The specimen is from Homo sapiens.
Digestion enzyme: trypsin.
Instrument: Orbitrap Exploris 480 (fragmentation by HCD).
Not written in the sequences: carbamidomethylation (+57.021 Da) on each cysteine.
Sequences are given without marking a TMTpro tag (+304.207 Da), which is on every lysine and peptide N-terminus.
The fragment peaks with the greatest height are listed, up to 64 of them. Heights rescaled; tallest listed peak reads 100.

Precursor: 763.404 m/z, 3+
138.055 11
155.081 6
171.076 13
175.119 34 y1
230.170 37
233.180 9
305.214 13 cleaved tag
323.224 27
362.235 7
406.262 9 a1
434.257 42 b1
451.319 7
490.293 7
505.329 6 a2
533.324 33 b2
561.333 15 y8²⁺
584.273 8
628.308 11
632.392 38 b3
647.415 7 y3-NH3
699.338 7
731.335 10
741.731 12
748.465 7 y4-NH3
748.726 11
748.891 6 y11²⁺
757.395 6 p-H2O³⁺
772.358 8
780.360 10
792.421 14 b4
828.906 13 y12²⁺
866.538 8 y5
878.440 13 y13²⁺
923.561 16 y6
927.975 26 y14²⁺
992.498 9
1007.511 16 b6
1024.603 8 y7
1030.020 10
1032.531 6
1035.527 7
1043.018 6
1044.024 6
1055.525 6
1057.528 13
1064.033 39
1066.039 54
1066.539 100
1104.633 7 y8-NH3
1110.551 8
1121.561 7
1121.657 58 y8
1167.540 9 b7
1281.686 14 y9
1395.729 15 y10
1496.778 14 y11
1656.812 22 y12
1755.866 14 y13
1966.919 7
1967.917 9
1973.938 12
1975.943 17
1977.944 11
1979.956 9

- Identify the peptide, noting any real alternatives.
  EVVCTNCPTGTTGKR - very high, 99%

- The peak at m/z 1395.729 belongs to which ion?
  m/z 1395.729 is labelled y10, which refers to the last 10 residues (NCPTGTTGKR), charge 1+.

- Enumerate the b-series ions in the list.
  b1, b2, b3, b4, b6 and b7.